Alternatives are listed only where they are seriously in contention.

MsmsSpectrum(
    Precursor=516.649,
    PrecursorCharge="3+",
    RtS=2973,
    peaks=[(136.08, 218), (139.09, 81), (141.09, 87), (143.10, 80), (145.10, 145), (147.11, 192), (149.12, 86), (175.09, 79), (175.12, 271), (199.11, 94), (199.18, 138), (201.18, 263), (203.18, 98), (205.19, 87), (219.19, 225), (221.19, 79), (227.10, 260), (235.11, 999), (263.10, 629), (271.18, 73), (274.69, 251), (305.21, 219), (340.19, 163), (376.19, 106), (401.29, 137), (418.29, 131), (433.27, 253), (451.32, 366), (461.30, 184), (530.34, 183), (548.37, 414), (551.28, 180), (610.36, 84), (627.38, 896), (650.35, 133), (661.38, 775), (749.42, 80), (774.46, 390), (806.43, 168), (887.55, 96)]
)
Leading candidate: DFLLK[+304.2054]PELLR
Conf.: almost certain
Mods: an iTRAQ 8-plex tag on K5
Formula: C66[13C]7H122N17[15N]O18
Monoisotopic mass: 1546.9390 Da
Backbone bonds with an ion: 5 of 9
Annotated peaks:
175.12,y1
235.11,a2
263.10,b2
271.18,y2-NH3
340.19,internal-PEL
376.19,b3
401.29,y3
610.36,y5-NH3
627.38,y5

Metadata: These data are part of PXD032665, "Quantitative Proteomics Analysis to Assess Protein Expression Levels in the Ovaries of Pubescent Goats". Origin (species): Capra hircus. Proteins were subjected to digestion with trypsin. Instrument of acquisition: Q Exactive HF.